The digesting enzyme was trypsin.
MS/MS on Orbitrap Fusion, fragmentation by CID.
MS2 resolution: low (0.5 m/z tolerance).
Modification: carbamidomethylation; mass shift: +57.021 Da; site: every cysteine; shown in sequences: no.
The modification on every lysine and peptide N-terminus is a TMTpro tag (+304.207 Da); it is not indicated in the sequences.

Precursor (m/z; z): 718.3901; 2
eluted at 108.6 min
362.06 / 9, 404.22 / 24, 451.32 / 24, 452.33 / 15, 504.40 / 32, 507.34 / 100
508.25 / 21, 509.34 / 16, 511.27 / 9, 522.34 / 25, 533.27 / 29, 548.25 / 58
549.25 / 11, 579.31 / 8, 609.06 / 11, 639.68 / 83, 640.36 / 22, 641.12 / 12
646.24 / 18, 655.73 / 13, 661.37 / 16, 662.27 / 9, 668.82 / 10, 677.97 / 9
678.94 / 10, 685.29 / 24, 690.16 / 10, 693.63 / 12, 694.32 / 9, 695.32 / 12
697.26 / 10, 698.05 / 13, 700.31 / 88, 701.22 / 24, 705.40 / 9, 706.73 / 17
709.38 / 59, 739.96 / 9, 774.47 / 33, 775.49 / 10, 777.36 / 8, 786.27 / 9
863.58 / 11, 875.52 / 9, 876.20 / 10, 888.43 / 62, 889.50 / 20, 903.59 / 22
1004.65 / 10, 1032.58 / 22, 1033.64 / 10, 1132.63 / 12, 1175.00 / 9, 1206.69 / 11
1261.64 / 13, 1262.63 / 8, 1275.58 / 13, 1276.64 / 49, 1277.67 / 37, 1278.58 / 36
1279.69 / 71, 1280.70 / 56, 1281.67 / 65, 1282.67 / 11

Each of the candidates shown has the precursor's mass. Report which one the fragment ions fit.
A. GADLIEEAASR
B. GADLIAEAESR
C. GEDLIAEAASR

It's A: GADLIEEAASR.

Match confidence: almost certain
Fragment ions:
- 404.22: y4
- 533.27: y5
- 662.27: y6
- 888.43: y8
- 548.25: b3
- 661.37: b4
- 774.47: b5
- 903.59: b6
- 1032.58: b7
- 1261.64: b10
- 875.52: a6
- 709.38: precursor-H2O^2
- 549.25: b3 13C
- 889.50: y8 13C
- 1033.64: b7 13C
- 1262.63: b10 13C